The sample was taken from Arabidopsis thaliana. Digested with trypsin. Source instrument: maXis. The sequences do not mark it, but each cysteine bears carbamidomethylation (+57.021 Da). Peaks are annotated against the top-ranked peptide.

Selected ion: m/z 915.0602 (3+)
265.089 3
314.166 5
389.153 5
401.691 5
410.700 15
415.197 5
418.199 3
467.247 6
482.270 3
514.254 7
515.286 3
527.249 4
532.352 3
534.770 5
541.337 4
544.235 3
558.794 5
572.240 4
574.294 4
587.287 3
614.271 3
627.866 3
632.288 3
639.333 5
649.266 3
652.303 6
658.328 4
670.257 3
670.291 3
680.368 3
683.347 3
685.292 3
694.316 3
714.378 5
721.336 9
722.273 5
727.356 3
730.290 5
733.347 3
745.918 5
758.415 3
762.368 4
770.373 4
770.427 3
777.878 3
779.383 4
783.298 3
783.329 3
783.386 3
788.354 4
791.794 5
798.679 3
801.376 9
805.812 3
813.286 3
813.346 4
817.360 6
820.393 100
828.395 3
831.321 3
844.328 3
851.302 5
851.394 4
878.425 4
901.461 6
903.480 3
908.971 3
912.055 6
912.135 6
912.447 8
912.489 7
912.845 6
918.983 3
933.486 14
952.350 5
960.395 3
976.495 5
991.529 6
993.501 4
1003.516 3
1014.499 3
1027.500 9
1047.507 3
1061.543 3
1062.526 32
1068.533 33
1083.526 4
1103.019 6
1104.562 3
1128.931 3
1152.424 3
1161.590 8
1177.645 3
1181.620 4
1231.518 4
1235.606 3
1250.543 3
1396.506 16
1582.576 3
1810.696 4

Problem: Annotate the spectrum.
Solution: y7-H2O++ 401.691 | y7++ 410.700 | int. EWV 415.197 | y3+ 418.199 | y8++ 467.247 | int. EWVE 544.235 | y5+ 652.303 | b6+ 722.273 | y7+ 820.393 | b7+ 851.302 | y8+ 933.486 | b8+ 952.350 | y9+ 1062.526 | b10+ 1152.424 | y10+ 1161.590 | b12+ 1396.506 | b13+ 1582.576 | b15+ 1810.696

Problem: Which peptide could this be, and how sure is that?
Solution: DVNDDYETEADEWVELPASFNER
Reliability: 0.99

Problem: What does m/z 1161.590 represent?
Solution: Ion y10+ is the peak at m/z 1161.590: the last 10 residues (VELPASFNER), charge 1+.

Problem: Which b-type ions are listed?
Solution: b6, b7, b8, b10, b12, b13 and b15.

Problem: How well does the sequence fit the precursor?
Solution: The calculated m/z is 915.0596, so the error is +0.7 ppm.

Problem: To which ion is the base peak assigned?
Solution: The ion observed at m/z 820.393 is y7+. It represents the last 7 residues (PASFNER), charge 1+.